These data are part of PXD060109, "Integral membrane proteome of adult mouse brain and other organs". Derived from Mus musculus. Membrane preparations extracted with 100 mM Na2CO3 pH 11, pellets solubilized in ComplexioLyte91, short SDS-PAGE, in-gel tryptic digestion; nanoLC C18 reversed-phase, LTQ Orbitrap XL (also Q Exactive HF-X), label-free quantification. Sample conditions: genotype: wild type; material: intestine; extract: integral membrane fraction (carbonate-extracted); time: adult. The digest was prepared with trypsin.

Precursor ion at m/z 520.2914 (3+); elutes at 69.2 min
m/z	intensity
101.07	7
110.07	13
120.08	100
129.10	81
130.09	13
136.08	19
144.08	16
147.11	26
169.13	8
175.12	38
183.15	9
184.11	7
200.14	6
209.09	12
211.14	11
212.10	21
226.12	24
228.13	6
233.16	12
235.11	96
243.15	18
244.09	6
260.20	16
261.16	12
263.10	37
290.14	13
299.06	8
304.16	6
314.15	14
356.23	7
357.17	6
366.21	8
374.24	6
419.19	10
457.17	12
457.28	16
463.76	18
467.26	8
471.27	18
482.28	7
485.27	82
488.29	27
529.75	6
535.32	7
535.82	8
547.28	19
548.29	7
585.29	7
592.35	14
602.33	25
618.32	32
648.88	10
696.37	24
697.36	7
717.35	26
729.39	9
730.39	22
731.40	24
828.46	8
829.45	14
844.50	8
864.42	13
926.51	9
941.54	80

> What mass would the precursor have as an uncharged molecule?
1557.852 Da, from (m/z − 1.00728) × 3.

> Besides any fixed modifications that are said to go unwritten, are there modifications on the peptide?
No, there is none to report.

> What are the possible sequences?
DFINKPILAKEDR 99%

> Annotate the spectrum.
| m/z | ion |
|---|---|
| 120.08 | imm. F |
| 175.12 | y1 |
| 183.15 | internal-PI-CO |
| 200.14 | internal-AK |
| 211.14 | internal-PI |
| 228.13 | internal-IN |
| 233.16 | internal-FI-CO |
| 235.11 | a2 |
| 243.15 | internal-NK |
| 261.16 | internal-FI |
| 263.10 | b2 |
| 290.14 | y2 |
| 356.23 | internal-INK |
| 366.21 | y6++ |
| 419.19 | y3 |
| 471.27 | b8++ |
| 535.32 | y9++ |
| 535.82 | y9++ iso1 |
| 547.28 | y4 |
| 592.35 | y10++ |
| 618.32 | b5 |
| 648.88 | y11++ |
| 697.36 | b6-H2O |
| 731.40 | y6 |
| 828.46 | b7 |
| 844.50 | y7 |
| 941.54 | b8 |

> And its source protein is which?
Phospholipase (Pld1, D6RH77), residues 1018 to 1030.

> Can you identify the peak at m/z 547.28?
The ion y4 accounts for m/z 547.28: the last 4 residues (KEDR), charge 1+.

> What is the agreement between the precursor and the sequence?
The deviation from the calculated m/z of 520.2911 is +0.6 ppm.